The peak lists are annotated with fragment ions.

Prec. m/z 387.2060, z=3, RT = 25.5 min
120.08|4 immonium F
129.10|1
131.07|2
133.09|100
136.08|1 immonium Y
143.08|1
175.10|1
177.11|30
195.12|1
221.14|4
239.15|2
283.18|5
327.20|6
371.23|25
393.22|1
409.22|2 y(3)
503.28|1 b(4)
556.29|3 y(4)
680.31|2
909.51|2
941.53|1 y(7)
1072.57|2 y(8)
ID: SMRKTFARY 90%
Modifications: none
Chemical formula: C51H82N16O13S
Precursor mass error: -0.5 ppm
Backbone bonds with an ion: 5 of 8
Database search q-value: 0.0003
Order not shown by the fragments: R3-K4, A7-Y9

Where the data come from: The sample is from Homo sapiens. The workflow contained no protease digestion step. Spectrometer: orbitrap.